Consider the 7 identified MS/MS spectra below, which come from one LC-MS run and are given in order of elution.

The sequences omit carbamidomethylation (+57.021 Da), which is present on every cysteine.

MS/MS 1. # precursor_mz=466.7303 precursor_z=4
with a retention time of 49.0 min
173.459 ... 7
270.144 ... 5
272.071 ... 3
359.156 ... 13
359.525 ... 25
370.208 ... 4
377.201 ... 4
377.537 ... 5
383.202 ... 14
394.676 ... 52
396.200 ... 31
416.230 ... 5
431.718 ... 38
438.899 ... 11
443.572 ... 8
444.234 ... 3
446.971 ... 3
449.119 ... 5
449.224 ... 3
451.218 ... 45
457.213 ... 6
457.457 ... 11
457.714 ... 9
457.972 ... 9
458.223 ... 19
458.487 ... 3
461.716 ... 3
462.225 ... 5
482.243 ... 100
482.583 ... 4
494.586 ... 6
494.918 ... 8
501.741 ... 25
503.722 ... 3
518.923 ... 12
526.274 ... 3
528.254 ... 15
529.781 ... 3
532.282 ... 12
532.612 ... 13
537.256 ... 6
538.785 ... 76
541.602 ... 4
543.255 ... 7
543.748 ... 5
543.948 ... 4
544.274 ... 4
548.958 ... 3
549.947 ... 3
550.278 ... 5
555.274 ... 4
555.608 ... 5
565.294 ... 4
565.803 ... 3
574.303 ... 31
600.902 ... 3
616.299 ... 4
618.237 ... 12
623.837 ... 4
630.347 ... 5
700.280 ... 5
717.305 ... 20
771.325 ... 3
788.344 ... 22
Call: TDNASEVAITAPGTSHHR
Certainty: probable
Matched peaks:
173.459 ... 7 <none>
270.144 ... 5 <int(TAP)>
272.071 ... 3 <none>
359.156 ... 13 <none>
359.525 ... 25 <y(10)(3+)>
370.208 ... 4 <none>
377.201 ... 4 <none>
377.537 ... 5 <none>
383.202 ... 14 <y(11)(3+)>
394.676 ... 52 <none>
396.200 ... 31 <y(7)(2+)>
416.230 ... 5 <y(12)(3+)>
431.718 ... 38 <y(8)(2+)>
438.899 ... 11 <none>
443.572 ... 8 <none>
444.234 ... 3 <none>
446.971 ... 3 <none>
449.119 ... 5 <none>
449.224 ... 3 <none>
451.218 ... 45 <none>
457.213 ... 6 <none>
457.457 ... 11 <none>
457.714 ... 9 <none>
457.972 ... 9 <none>
458.223 ... 19 <none>
458.487 ... 3 <none>
461.716 ... 3 <none>
462.225 ... 5 <precursor-H2O(4+)>
482.243 ... 100 <y(9)(2+)>
482.583 ... 4 <none>
494.586 ... 6 <none>
494.918 ... 8 <none>
501.741 ... 25 <none>
503.722 ... 3 <none>
518.923 ... 12 <none>
526.274 ... 3 <none>
528.254 ... 15 <none>
529.781 ... 3 <y(10)-H2O(2+)>
532.282 ... 12 <none>
532.612 ... 13 <none>
537.256 ... 6 <none>
538.785 ... 76 <y(10)(2+)>
541.602 ... 4 <none>
543.255 ... 7 <none>
543.748 ... 5 <none>
543.948 ... 4 <none>
544.274 ... 4 <none>
548.958 ... 3 <none>
549.947 ... 3 <y(16)(3+)>
550.278 ... 5 <y(16)(3+) M+1>
555.274 ... 4 <none>
555.608 ... 5 <none>
565.294 ... 4 <y(11)-H2O(2+)>
565.803 ... 3 <none>
574.303 ... 31 <y(11)(2+)>
600.902 ... 3 <none>
616.299 ... 4 <none>
618.237 ... 12 <b(6)>
623.837 ... 4 <y(12)(2+)>
630.347 ... 5 <none>
700.280 ... 5 <b(7)-NH3>
717.305 ... 20 <b(7)>
771.325 ... 3 <none>
788.344 ... 22 <b(8)>

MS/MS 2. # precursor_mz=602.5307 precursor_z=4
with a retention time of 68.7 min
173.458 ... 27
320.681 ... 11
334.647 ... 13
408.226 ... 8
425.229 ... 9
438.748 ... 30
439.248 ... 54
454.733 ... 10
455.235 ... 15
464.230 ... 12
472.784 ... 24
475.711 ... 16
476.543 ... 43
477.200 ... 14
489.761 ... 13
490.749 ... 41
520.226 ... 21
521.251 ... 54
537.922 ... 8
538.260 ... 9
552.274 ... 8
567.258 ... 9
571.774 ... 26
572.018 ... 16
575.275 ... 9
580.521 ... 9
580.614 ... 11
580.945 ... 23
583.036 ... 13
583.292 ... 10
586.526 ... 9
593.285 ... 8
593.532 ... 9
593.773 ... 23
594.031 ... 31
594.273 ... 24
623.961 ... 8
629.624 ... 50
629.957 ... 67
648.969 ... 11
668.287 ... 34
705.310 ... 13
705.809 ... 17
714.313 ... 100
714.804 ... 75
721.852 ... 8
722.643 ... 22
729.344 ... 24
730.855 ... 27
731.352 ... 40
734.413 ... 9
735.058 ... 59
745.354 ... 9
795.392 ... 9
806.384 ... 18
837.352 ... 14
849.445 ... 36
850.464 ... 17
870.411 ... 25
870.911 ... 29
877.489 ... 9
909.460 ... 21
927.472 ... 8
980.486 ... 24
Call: TSHPVVIDMPEHNPGQM[Oxidation]GGTMR
Certainty: probable
Matched peaks:
173.458 ... 27 <none>
320.681 ... 11 <none>
334.647 ... 13 <y(6)(2+)>
408.226 ... 8 <none>
425.229 ... 9 <b(8)(2+)>
438.748 ... 30 <none>
439.248 ... 54 <none>
454.733 ... 10 <none>
455.235 ... 15 <none>
464.230 ... 12 <y(4)>
472.784 ... 24 <none>
475.711 ... 16 <y(9)(2+)>
476.543 ... 43 <y(13)(3+)>
477.200 ... 14 <none>
489.761 ... 13 <none>
490.749 ... 41 <b(9)(2+)>
520.226 ... 21 <y(14)(3+)>
521.251 ... 54 <y(5)>
537.922 ... 8 <b(15)(3+)>
538.260 ... 9 <b(15)(3+) M+1>
552.274 ... 8 <none>
567.258 ... 9 <none>
571.774 ... 26 <none>
572.018 ... 16 <none>
575.275 ... 9 <none>
580.521 ... 9 <none>
580.614 ... 11 <b(16)(3+)>
580.945 ... 23 <none>
583.036 ... 13 <none>
583.292 ... 10 <none>
586.526 ... 9 <none>
593.285 ... 8 <none>
593.532 ... 9 <none>
593.773 ... 23 <none>
594.031 ... 31 <none>
594.273 ... 24 <none>
623.961 ... 8 <none>
629.624 ... 50 <b(17)(3+)>
629.957 ... 67 <b(17)(3+) M+1>
648.969 ... 11 <none>
668.287 ... 34 <y(6)>
705.310 ... 13 <y(13)-H2O(2+)>
705.809 ... 17 <y(13)-NH3(2+)>
714.313 ... 100 <y(13)(2+)>
714.804 ... 75 <none>
721.852 ... 8 <none>
722.643 ... 22 <none>
729.344 ... 24 <b(13)(2+)>
730.855 ... 27 <none>
731.352 ... 40 <none>
734.413 ... 9 <b(7)>
735.058 ... 59 <none>
745.354 ... 9 <none>
795.392 ... 9 <none>
806.384 ... 18 <b(15)(2+)>
837.352 ... 14 <y(15)(2+)>
849.445 ... 36 <b(8)>
850.464 ... 17 <none>
870.411 ... 25 <b(16)(2+)>
870.911 ... 29 <b(16)(2+) M+1>
877.489 ... 9 <none>
909.460 ... 21 <none>
927.472 ... 8 <none>
980.486 ... 24 <b(9)>

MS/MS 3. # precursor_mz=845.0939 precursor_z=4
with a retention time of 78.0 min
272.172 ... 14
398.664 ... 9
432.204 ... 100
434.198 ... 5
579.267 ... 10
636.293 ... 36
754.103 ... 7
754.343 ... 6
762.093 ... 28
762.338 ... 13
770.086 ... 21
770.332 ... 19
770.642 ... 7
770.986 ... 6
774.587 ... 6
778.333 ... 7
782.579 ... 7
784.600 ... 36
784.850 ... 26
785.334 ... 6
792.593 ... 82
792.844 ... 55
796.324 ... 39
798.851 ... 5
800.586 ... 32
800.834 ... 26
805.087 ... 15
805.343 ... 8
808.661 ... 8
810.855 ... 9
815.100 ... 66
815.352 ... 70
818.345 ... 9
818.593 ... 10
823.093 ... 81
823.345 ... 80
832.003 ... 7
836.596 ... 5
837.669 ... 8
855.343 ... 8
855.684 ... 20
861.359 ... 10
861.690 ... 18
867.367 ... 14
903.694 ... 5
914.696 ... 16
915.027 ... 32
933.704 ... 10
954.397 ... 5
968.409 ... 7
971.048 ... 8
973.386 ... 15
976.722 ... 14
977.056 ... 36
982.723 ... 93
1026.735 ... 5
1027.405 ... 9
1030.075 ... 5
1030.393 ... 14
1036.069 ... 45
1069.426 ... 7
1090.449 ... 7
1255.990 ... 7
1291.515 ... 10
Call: AAGRDGDRVCGPSSSFGEEDEEDSACGFCPR
Certainty: probable
Matched peaks:
272.172 ... 14 <y(2)>
398.664 ... 9 <y(6)(2+)>
432.204 ... 100 <y(3)>
434.198 ... 5 <none>
579.267 ... 10 <y(4)>
636.293 ... 36 <y(5)>
754.103 ... 7 <none>
754.343 ... 6 <none>
762.093 ... 28 <none>
762.338 ... 13 <none>
770.086 ... 21 <none>
770.332 ... 19 <b(22)(3+)>
770.642 ... 7 <none>
770.986 ... 6 <none>
774.587 ... 6 <none>
778.333 ... 7 <none>
782.579 ... 7 <none>
784.600 ... 36 <none>
784.850 ... 26 <none>
785.334 ... 6 <none>
792.593 ... 82 <none>
792.844 ... 55 <none>
796.324 ... 39 <y(6)>
798.851 ... 5 <none>
800.586 ... 32 <none>
800.834 ... 26 <none>
805.087 ... 15 <none>
805.343 ... 8 <none>
808.661 ... 8 <b(23)(3+)>
810.855 ... 9 <b(16)(2+)>
815.100 ... 66 <none>
815.352 ... 70 <none>
818.345 ... 9 <none>
818.593 ... 10 <none>
823.093 ... 81 <none>
823.345 ... 80 <none>
832.003 ... 7 <none>
836.596 ... 5 <none>
837.669 ... 8 <b(24)(3+)>
855.343 ... 8 <none>
855.684 ... 20 <none>
861.359 ... 10 <b(25)(3+)>
861.690 ... 18 <b(25)(3+) M+1>
867.367 ... 14 <y(7)>
903.694 ... 5 <none>
914.696 ... 16 <b(26)(3+)>
915.027 ... 32 <b(26)(3+) M+1>
933.704 ... 10 <b(27)(3+)>
954.397 ... 5 <y(8)>
968.409 ... 7 <b(19)(2+)>
971.048 ... 8 <none>
973.386 ... 15 <none>
976.722 ... 14 <none>
977.056 ... 36 <none>
982.723 ... 93 <b(28)(3+)>
1026.735 ... 5 <none>
1027.405 ... 9 <none>
1030.075 ... 5 <none>
1030.393 ... 14 <none>
1036.069 ... 45 <b(29)(3+)>
1069.426 ... 7 <y(9)>
1090.449 ... 7 <b(21)(2+)>
1255.990 ... 7 <b(24)(2+)>
1291.515 ... 10 <b(25)(2+)>

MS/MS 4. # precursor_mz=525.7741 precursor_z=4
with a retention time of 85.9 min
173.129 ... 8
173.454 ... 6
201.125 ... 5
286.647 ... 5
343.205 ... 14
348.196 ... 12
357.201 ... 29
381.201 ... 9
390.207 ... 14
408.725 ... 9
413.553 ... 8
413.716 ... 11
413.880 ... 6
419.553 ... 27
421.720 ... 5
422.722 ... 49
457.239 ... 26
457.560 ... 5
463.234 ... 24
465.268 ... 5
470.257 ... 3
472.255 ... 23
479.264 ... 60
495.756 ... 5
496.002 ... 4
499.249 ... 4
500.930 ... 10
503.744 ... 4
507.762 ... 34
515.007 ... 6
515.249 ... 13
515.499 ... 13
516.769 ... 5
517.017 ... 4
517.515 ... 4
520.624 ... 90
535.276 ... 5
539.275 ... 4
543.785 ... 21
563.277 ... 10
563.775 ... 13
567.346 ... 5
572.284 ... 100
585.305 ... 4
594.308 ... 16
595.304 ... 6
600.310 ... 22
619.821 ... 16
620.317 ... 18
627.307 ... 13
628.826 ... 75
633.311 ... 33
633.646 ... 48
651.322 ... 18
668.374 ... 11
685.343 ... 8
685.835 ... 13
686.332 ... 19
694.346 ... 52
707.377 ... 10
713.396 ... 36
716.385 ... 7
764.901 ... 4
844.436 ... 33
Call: DRIGSALMIETARNPACPK
Certainty: secure
Matched peaks:
173.129 ... 8 <none>
173.454 ... 6 <none>
201.125 ... 5 <none>
286.647 ... 5 <y(5)(2+)>
343.205 ... 14 <none>
348.196 ... 12 <b(7)-H2O(2+)>
357.201 ... 29 <b(7)(2+)>
381.201 ... 9 <none>
390.207 ... 14 <none>
408.725 ... 9 <none>
413.553 ... 8 <none>
413.716 ... 11 <b(8)-H2O(2+)>
413.880 ... 6 <none>
419.553 ... 27 <y(11)(3+)>
421.720 ... 5 <y(7)(2+)>
422.722 ... 49 <b(8)(2+)>
457.239 ... 26 <y(8)(2+)>
457.560 ... 5 <none>
463.234 ... 24 <y(12)(3+)>
465.268 ... 5 <none>
470.257 ... 3 <b(9)-H2O(2+)>
472.255 ... 23 <b(13)(3+)>
479.264 ... 60 <b(9)(2+)>
495.756 ... 5 <none>
496.002 ... 4 <none>
499.249 ... 4 <y(9)-NH3(2+)>
500.930 ... 10 <y(13)(3+)>
503.744 ... 4 <none>
507.762 ... 34 <y(9)(2+)>
515.007 ... 6 <none>
515.249 ... 13 <none>
515.499 ... 13 <none>
516.769 ... 5 <none>
517.017 ... 4 <none>
517.515 ... 4 <none>
520.624 ... 90 <none>
535.276 ... 5 <b(10)-NH3(2+)>
539.275 ... 4 <none>
543.785 ... 21 <b(10)(2+)>
563.277 ... 10 <y(10)-H2O(2+)>
563.775 ... 13 <y(10)-NH3(2+)>
567.346 ... 5 <none>
572.284 ... 100 <y(5)>
585.305 ... 4 <b(11)-H2O(2+)>
594.308 ... 16 <b(11)(2+)>
595.304 ... 6 <none>
600.310 ... 22 <b(6)>
619.821 ... 16 <y(11)-H2O(2+)>
620.317 ... 18 <y(11)-NH3(2+)>
627.307 ... 13 <none>
628.826 ... 75 <y(11)(2+)>
633.311 ... 33 <none>
633.646 ... 48 <none>
651.322 ... 18 <none>
668.374 ... 11 <none>
685.343 ... 8 <y(12)-H2O(2+)>
685.835 ... 13 <y(12)-NH3(2+)>
686.332 ... 19 <y(6)>
694.346 ... 52 <y(12)(2+)>
707.377 ... 10 <none>
713.396 ... 36 <b(7)>
716.385 ... 7 <none>
764.901 ... 4 <b(14)(2+)>
844.436 ... 33 <b(8)>

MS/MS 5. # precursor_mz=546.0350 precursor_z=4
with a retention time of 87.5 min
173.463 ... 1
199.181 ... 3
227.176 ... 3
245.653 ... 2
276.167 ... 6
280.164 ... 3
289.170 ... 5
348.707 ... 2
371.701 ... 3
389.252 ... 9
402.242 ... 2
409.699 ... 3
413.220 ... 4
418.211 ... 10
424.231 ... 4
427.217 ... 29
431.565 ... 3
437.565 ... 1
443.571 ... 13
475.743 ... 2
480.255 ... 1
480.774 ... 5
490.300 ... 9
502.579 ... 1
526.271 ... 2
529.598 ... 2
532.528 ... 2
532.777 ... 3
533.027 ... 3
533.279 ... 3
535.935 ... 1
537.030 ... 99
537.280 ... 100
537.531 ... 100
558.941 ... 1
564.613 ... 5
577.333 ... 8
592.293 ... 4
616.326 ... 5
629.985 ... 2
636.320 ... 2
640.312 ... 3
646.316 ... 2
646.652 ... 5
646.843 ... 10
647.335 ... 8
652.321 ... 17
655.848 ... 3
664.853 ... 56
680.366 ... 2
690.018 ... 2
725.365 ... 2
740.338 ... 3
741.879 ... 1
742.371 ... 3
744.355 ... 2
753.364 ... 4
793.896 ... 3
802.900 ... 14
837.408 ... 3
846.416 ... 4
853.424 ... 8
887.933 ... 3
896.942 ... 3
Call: LLMHETQPPSHFSVSTITR
Certainty: secure
Matched peaks:
173.463 ... 1 <none>
199.181 ... 3 <a(2)>
227.176 ... 3 <b(2)>
245.653 ... 2 <y(4)(2+)>
276.167 ... 6 <y(2)>
280.164 ... 3 <y(5)-H2O(2+)>
289.170 ... 5 <y(5)(2+)>
348.707 ... 2 <none>
371.701 ... 3 <none>
389.252 ... 9 <y(3)>
402.242 ... 2 <none>
409.699 ... 3 <none>
413.220 ... 4 <none>
418.211 ... 10 <b(7)-H2O(2+)>
424.231 ... 4 <none>
427.217 ... 29 <b(7)(2+)>
431.565 ... 3 <none>
437.565 ... 1 <none>
443.571 ... 13 <y(12)(3+)>
475.743 ... 2 <b(8)(2+)>
480.255 ... 1 <none>
480.774 ... 5 <none>
490.300 ... 9 <y(4)>
502.579 ... 1 <b(13)(3+)>
526.271 ... 2 <none>
529.598 ... 2 <none>
532.528 ... 2 <none>
532.777 ... 3 <none>
533.027 ... 3 <none>
533.279 ... 3 <none>
535.935 ... 1 <none>
537.030 ... 99 <none>
537.280 ... 100 <none>
537.531 ... 100 <none>
558.941 ... 1 <none>
564.613 ... 5 <b(15)(3+)>
577.333 ... 8 <y(5)>
592.293 ... 4 <none>
616.326 ... 5 <y(11)(2+)>
629.985 ... 2 <none>
636.320 ... 2 <b(11)(2+)>
640.312 ... 3 <none>
646.316 ... 2 <none>
646.652 ... 5 <none>
646.843 ... 10 <none>
647.335 ... 8 <none>
652.321 ... 17 <y(17)(3+)>
655.848 ... 3 <y(12)-H2O(2+)>
664.853 ... 56 <y(12)(2+)>
680.366 ... 2 <none>
690.018 ... 2 <y(18)(3+)>
725.365 ... 2 <b(6)>
740.338 ... 3 <none>
741.879 ... 1 <none>
742.371 ... 3 <none>
744.355 ... 2 <b(13)-H2O(2+)>
753.364 ... 4 <b(13)(2+)>
793.896 ... 3 <b(14)-H2O(2+)>
802.900 ... 14 <b(14)(2+)>
837.408 ... 3 <b(15)-H2O(2+)>
846.416 ... 4 <b(15)(2+)>
853.424 ... 8 <b(7)>
887.933 ... 3 <b(16)-H2O(2+)>
896.942 ... 3 <b(16)(2+)>

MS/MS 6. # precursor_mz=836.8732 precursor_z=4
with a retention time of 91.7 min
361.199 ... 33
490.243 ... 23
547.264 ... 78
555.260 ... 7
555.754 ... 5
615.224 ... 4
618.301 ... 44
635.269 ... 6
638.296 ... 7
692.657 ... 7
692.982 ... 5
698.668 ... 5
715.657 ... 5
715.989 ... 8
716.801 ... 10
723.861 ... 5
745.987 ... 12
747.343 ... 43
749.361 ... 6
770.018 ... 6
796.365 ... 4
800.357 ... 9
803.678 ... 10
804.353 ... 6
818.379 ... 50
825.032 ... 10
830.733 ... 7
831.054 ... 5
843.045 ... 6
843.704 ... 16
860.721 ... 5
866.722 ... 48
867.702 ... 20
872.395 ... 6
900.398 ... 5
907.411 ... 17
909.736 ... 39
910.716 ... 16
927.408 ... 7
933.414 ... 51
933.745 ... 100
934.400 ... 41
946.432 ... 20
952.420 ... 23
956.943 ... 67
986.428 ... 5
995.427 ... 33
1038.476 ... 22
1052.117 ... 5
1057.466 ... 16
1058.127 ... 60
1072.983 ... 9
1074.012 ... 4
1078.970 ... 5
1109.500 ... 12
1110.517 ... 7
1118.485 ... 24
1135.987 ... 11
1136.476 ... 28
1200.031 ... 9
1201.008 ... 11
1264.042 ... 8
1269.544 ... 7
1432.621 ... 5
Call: SGSRPQSPSGDAESRGDAAVYCYQAEAGEWR
Certainty: probable
Matched peaks:
361.199 ... 33 <y(2)>
490.243 ... 23 <y(3)>
547.264 ... 78 <y(4)>
555.260 ... 7 <y(9)(2+)>
555.754 ... 5 <b(12)-NH3(2+)>
615.224 ... 4 <int(YCYQ)>
618.301 ... 44 <y(5)>
635.269 ... 6 <y(10)(2+)>
638.296 ... 7 <b(20)(3+)>
692.657 ... 7 <b(21)(3+)>
692.982 ... 5 <none>
698.668 ... 5 <none>
715.657 ... 5 <none>
715.989 ... 8 <none>
716.801 ... 10 <y(11)(2+)>
723.861 ... 5 <none>
745.987 ... 12 <b(22)(3+)>
747.343 ... 43 <y(6)>
749.361 ... 6 <none>
770.018 ... 6 <none>
796.365 ... 4 <none>
800.357 ... 9 <b(23)(3+)>
803.678 ... 10 <none>
804.353 ... 6 <none>
818.379 ... 50 <y(7)>
825.032 ... 10 <none>
830.733 ... 7 <none>
831.054 ... 5 <none>
843.045 ... 6 <b(24)(3+)>
843.704 ... 16 <none>
860.721 ... 5 <none>
866.722 ... 48 <b(25)(3+)>
867.702 ... 20 <none>
872.395 ... 6 <none>
900.398 ... 5 <none>
907.411 ... 17 <b(19)(2+)>
909.736 ... 39 <b(26)(3+)>
910.716 ... 16 <none>
927.408 ... 7 <none>
933.414 ... 51 <b(27)(3+)>
933.745 ... 100 <b(27)(3+) M+1>
934.400 ... 41 <none>
946.432 ... 20 <y(8)>
952.420 ... 23 <b(28)(3+)>
956.943 ... 67 <b(20)(2+)>
986.428 ... 5 <y(27)(3+)>
995.427 ... 33 <b(29)(3+)>
1038.476 ... 22 <b(21)(2+)>
1052.117 ... 5 <none>
1057.466 ... 16 <b(30)(3+)>
1058.127 ... 60 <none>
1072.983 ... 9 <none>
1074.012 ... 4 <none>
1078.970 ... 5 <none>
1109.500 ... 12 <y(9)>
1110.517 ... 7 <none>
1118.485 ... 24 <b(22)(2+)>
1135.987 ... 11 <y(20)-H2O(2+)>
1136.476 ... 28 <y(20)-NH3(2+)>
1200.031 ... 9 <b(23)(2+)>
1201.008 ... 11 <none>
1264.042 ... 8 <b(24)(2+)>
1269.544 ... 7 <y(10)>
1432.621 ... 5 <y(11)>

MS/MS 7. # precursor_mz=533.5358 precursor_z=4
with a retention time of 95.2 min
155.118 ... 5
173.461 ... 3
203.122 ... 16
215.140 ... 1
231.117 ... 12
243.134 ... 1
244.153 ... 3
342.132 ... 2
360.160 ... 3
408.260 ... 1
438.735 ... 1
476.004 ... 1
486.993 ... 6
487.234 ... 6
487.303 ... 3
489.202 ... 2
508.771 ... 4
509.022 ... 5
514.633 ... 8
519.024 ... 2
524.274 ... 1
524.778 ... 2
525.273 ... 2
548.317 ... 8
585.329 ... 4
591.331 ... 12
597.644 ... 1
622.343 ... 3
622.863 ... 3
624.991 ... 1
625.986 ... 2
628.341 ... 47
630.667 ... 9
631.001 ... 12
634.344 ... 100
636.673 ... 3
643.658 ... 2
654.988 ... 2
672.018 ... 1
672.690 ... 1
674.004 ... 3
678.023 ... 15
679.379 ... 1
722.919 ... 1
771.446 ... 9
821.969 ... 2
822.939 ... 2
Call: VMEETPSILRVPYEPSRK
Certainty: secure
Matched peaks:
155.118 ... 5 <none>
173.461 ... 3 <none>
203.122 ... 16 <a(2)>
215.140 ... 1 <none>
231.117 ... 12 <b(2)>
243.134 ... 1 <none>
244.153 ... 3 <y(4)(2+)>
342.132 ... 2 <none>
360.160 ... 3 <b(3)>
408.260 ... 1 <none>
438.735 ... 1 <y(7)(2+)>
476.004 ... 1 <none>
486.993 ... 6 <none>
487.234 ... 6 <none>
487.303 ... 3 <y(4)>
489.202 ... 2 <b(4)>
508.771 ... 4 <y(17)(4+)>
509.022 ... 5 <y(17)(4+) M+1>
514.633 ... 8 <y(13)(3+)>
519.024 ... 2 <none>
524.274 ... 1 <none>
524.778 ... 2 <none>
525.273 ... 2 <none>
548.317 ... 8 <y(14)(3+)>
585.329 ... 4 <none>
591.331 ... 12 <y(15)(3+)>
597.644 ... 1 <none>
622.343 ... 3 <none>
622.863 ... 3 <y(10)(2+)>
624.991 ... 1 <none>
625.986 ... 2 <none>
628.341 ... 47 <b(11)(2+)>
630.667 ... 9 <none>
631.001 ... 12 <none>
634.344 ... 100 <y(16)(3+)>
636.673 ... 3 <none>
643.658 ... 2 <none>
654.988 ... 2 <none>
672.018 ... 1 <none>
672.690 ... 1 <none>
674.004 ... 3 <none>
678.023 ... 15 <y(17)(3+)>
679.379 ... 1 <none>
722.919 ... 1 <y(12)(2+)>
771.446 ... 9 <y(13)(2+)>
821.969 ... 2 <y(14)(2+)>
822.939 ... 2 <none>

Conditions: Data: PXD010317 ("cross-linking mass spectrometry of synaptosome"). Sampled organism(s): Mus musculus. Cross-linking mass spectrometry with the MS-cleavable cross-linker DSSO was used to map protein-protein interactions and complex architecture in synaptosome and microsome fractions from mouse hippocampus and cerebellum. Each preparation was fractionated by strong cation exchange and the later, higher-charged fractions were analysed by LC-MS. Conditions of this sample: run type: fraction series; strain: C57BL/6; material: cerebellum; extract: synaptosome fraction; treatment: DSSO cross-linking; fraction: SCX fraction 18. Peptides were generated by digestion with trypsin. Which instrument and fragmentation? LTQ Orbitrap Elite and CID.